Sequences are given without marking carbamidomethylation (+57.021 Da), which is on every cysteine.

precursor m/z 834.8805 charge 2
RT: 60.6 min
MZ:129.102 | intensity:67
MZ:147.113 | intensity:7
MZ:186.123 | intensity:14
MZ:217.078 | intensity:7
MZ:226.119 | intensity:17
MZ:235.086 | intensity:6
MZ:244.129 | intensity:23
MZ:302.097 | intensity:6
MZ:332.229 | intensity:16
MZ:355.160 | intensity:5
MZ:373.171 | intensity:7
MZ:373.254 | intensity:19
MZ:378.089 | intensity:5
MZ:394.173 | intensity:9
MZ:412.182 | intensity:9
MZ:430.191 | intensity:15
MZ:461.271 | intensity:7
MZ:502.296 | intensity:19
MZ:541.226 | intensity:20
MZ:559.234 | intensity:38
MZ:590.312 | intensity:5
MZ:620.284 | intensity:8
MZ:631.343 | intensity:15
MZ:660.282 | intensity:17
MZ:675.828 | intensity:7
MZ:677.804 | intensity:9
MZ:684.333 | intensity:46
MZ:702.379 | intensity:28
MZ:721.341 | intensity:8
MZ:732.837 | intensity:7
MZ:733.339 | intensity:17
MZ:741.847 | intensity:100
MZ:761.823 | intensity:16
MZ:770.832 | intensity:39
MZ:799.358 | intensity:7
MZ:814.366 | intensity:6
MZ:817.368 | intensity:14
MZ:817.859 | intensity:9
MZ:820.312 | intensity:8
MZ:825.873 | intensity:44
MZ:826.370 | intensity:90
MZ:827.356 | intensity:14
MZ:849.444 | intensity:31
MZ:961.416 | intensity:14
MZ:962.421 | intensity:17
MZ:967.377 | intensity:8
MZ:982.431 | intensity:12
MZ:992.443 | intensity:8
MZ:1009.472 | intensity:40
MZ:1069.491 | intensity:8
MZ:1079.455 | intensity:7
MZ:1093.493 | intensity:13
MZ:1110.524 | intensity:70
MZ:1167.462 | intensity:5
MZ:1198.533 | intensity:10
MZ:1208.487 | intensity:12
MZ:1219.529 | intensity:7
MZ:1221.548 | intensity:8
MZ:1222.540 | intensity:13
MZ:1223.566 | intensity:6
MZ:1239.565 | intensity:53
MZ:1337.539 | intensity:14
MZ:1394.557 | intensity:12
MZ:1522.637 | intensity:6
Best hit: no confident match

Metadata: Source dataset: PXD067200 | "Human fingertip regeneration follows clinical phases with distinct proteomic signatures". Organism(s): Homo sapiens. Human fingertip amputations were treated with a silicone finger cap with a reservoir from which wound fluid was collected at regular intervals during regeneration. Wound fluid proteomes were profiled by gel-based LC-MS/MS to characterize four clinically defined regeneration phases (coagulation, hypergranulation, proliferation, epithelialization). Each wound fluid sample was separated on a gel and cut into several regions that were measured separately. Sample conditions: material: wound fluid; clinical group: fingertip amputation wound; treatment: silicone finger cap. The peptides come from proteins digested with trypsin. Measured on Q Exactive HF.